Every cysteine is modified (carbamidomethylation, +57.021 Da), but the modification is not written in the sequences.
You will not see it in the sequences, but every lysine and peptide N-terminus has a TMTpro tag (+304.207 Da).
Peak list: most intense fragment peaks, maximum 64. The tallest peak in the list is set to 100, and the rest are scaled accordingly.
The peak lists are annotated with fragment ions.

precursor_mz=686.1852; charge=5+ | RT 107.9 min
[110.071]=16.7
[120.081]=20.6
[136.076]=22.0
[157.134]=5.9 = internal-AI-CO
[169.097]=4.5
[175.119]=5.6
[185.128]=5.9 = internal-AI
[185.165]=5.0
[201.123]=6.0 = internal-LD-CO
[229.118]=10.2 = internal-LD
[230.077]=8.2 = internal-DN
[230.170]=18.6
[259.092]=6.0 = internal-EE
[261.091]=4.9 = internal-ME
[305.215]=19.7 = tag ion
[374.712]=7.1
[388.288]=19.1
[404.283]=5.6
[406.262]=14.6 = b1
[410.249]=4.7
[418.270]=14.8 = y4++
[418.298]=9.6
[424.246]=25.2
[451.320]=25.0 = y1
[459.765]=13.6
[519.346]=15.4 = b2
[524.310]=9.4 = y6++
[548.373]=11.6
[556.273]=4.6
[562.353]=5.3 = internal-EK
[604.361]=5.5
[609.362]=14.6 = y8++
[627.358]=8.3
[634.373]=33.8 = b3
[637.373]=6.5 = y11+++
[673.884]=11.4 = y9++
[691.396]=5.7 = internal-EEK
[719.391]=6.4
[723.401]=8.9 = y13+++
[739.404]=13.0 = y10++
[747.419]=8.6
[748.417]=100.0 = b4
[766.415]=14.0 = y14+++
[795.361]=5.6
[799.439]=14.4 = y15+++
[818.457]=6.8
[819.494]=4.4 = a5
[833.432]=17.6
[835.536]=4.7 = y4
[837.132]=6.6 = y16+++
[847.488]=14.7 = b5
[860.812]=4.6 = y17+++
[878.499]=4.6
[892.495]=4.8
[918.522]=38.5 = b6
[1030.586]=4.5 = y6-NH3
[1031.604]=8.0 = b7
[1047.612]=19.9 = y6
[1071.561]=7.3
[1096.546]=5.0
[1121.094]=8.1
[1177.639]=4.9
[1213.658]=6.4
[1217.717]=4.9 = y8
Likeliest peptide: TLDNVAIVEEEKMEAVPDVERK (0.99)
Chemical formula: C131[13C]21H255N31[15N]6O48S | Mass error: -0.0 ppm | Matched intensity: 62% | Bond coverage: 16 of 21 | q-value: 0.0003 | Organism: Homo sapiens | Observed mass: 3425.890 Da | Order taken from the database: A15-V16, P17-D18, V19-R21

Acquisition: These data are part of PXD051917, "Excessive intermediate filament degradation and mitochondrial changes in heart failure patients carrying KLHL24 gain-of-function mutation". The sample analysed here came from Homo sapiens. Peptides were produced with trypsin as the protease. Instrument: Orbitrap Exploris 480, HCD.